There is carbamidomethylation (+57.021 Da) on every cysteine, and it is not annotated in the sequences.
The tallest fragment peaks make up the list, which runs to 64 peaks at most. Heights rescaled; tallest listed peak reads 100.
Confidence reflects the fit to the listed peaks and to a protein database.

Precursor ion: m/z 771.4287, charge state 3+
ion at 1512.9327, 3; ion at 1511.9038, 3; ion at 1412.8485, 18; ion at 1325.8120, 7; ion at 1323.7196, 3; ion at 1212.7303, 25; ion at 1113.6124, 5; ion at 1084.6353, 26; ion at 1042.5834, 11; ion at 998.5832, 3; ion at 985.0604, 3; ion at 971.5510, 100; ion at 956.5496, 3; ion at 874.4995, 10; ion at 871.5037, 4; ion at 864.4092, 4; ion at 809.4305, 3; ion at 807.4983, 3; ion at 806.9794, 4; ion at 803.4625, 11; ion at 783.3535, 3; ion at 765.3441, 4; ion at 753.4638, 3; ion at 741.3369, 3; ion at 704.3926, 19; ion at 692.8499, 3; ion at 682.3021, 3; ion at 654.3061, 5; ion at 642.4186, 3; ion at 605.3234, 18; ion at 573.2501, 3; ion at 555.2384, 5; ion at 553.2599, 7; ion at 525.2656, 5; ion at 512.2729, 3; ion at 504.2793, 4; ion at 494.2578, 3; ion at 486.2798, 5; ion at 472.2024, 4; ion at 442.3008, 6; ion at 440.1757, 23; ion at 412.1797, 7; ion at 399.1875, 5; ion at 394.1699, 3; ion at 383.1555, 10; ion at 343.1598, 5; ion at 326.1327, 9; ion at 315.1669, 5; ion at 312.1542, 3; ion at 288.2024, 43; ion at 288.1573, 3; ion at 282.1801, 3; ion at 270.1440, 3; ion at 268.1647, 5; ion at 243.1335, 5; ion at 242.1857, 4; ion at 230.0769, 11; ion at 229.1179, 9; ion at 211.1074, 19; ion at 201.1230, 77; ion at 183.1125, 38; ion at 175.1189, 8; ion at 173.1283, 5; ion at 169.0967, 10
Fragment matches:
- 169.10: int PA
- 175.12: y1
- 201.12: a2
- 211.11: b2-H2O
- 229.12: b2
- 230.08: int DGG
- 242.19: int IK
- 243.13: int LE
- 268.16: int PAV
- 270.14: int TVS-H2O
- 282.18: int LPA
- 288.16: int TVS
- 288.20: y2
- 326.13: b3-H2O
- 343.16: int DGGL
- 383.16: b4-H2O
- 440.18: b5-H2O
- 442.30: int SIKL
- 486.28: y9^2
- 504.28: y4
- 553.26: b6-H2O
- 605.32: y5
- 682.30: b7-H2O
- 704.39: y6
- 783.35: b8-H2O
- 803.46: y7
- 806.98: y15^2
- 871.50: y16^2
- 874.50: y8
- 956.55: y18^2
- 971.55: y9
- 985.06: y19^2
- 1042.58: y20^2
- 1084.64: y10
- 1212.73: y11
- 1323.72: b13-H2O
- 1325.81: y12
- 1412.85: y13
- 1511.90: y14
Proposed sequence: EVDGGLETVSIKLPAVVTTDLR
Assignment confidence: 0.99
Runners-up: none found
PTMs: none; Elemental formula: C101H174N26O35; Precursor mass error: +0.3 ppm; Explained intensity: 80%; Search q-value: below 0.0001; Organism: Cupriavidus metallidurans

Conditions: The specimen is from Cupriavidus metallidurans CH34. Digestion enzyme: trypsin. These are HCD spectra acquired on Orbitrap Exploris 480.